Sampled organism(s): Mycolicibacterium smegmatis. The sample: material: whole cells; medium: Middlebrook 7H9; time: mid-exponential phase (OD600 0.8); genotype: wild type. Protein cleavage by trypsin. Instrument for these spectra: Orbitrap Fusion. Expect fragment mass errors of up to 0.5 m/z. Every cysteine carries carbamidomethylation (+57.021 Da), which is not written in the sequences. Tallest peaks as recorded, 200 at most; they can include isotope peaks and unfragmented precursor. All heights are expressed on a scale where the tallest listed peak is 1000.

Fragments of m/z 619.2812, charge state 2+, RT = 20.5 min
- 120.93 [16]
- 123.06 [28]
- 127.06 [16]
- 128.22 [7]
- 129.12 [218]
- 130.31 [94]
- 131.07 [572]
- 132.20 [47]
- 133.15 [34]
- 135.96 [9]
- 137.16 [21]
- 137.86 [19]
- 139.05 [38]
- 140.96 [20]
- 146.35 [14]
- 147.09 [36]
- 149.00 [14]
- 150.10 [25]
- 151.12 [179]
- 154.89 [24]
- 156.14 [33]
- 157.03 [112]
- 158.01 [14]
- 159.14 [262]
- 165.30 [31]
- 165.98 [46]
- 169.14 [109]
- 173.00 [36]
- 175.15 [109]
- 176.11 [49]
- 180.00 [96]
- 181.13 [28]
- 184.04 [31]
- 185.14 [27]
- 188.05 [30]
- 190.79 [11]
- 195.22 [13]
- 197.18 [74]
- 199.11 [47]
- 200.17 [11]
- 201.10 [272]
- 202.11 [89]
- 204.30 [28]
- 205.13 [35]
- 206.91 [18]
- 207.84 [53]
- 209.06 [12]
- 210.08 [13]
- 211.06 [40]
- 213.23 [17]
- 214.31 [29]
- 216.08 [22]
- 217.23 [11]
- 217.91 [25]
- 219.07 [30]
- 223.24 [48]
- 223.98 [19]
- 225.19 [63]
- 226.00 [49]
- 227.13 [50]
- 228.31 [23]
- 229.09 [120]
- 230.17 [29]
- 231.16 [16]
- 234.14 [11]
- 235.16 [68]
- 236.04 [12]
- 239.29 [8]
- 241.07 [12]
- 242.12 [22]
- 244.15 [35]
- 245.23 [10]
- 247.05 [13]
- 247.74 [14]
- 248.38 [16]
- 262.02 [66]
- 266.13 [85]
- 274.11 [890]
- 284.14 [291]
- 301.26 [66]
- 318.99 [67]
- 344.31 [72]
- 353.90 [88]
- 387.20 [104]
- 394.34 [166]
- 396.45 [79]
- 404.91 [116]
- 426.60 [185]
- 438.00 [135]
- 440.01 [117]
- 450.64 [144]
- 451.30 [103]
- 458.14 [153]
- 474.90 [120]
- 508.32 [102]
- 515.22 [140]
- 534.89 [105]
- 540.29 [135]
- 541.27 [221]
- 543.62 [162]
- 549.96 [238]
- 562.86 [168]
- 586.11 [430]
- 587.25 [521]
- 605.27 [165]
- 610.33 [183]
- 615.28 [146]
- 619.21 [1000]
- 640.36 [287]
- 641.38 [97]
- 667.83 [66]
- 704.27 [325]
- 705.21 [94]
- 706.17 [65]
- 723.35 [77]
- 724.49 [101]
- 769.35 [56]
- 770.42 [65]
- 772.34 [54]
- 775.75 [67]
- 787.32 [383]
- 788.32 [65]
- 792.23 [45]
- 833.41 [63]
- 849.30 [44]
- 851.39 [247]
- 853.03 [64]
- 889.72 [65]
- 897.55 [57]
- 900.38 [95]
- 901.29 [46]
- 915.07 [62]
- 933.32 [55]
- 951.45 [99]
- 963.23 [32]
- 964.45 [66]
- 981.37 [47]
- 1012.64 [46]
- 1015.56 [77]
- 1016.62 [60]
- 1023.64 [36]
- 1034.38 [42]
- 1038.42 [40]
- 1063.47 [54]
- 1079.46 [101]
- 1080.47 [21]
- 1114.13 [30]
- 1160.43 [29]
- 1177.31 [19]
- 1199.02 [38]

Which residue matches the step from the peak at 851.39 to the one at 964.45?
A residue mass of 113.08, that of leucine or isoleucine (L/I), matches the observed gap of 113.06.

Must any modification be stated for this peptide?
Yes. The peptide carries the following: oxidation on M5 and oxidation on M7.

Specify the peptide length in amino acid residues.
Residue count: 11.

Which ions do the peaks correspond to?
y(1) = 147.09 | y(2) = 284.14 | y(4) = 458.14 | y(5) = 605.27 | y(6) = 704.27 | y(7) = 851.39 | y(8) = 964.45 | y(9) = 1079.46 | y(9)(2+) = 540.29 | b(2) = 159.14 | b(3) = 274.11 | b(4) = 387.20 | y(1)-18 = 129.12 | y(2)-18 = 266.13 | y(7)-18 = 833.41 | b(6)-18 = 615.28 | b(8)-18 = 849.30 | a(2) = 131.07 | a(10) = 1063.47 | parent-18(2+) = 610.33 | y(6)+i = 705.21 | y(9)+i = 1080.47

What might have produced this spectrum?
SADLM[Oxidation]VM[Oxidation]SSHK (confident)

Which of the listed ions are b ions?
b2, b3 and b4.

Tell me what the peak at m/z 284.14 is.
Ion y(2) is the peak at m/z 284.14: the last 2 residues (HK), charge 1+.